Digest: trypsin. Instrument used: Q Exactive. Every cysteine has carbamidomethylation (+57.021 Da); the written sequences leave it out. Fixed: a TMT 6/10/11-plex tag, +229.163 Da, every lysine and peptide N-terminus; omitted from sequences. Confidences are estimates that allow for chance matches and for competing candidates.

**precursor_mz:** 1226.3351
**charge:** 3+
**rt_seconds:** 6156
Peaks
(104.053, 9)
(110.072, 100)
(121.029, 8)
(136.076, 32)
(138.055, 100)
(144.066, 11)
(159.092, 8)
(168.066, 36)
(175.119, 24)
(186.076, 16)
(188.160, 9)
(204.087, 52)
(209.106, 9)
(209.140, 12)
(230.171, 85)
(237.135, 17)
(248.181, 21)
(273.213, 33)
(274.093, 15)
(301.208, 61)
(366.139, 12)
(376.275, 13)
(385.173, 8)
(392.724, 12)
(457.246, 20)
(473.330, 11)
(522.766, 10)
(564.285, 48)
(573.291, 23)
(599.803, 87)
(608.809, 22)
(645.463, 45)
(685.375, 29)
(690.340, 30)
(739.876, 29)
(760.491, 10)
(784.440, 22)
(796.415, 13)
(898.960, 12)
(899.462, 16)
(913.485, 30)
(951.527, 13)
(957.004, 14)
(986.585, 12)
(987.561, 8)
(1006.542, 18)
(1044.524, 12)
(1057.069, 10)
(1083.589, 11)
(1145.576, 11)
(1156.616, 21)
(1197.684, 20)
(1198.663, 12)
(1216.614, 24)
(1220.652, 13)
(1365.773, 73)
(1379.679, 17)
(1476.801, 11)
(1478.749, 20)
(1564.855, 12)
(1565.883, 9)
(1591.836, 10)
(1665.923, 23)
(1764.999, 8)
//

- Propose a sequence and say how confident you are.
  APSAEVEMTAYVILAHVTAQPAPNPEDLKR [0.99]

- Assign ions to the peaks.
  - 110.072: imm. H
- 230.171: intact tag
- 1365.773: y10
- 301.208: b1
- 645.463: y3
- 273.213: a1
- 136.076: imm. Y
- 913.485: b7
- 685.375: b5
- 1216.614: b10
- 175.119: y1
- 1665.923: y13
- 784.440: b6
- 1156.616: b20++
- 1197.684: y8
- 1478.749: b12
- 1006.542: b17++
- 1379.679: b11
- 237.135: HV internal
- 957.004: b16++
- 951.527: y15++
- 1220.652: prec-NH3+++
- 1044.524: b8
- 209.140: HV-CO internal
- 1564.855: y12
- 986.585: y6
- 1145.576: b9
- 1476.801: y11-NH3
- 760.491: y4
- 1057.069: b18++
- 1591.836: b13
- 209.106: AH internal
- 104.053: imm. M
- 1764.999: y14
- 385.173: PSAE internal

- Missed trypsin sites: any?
  missed=1; after K29.

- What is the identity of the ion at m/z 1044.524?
  m/z 1044.524 is identified as b8, representing the first 8 residues (APSAEVEM), charge 1+.

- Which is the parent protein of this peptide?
  Alpha-2-macroglobulin (A2M, Q7SIH1), residues 1238 to 1267.

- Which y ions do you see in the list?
  y1, y3, y4, y6, y8, y10, y12, y13, y14 and y15.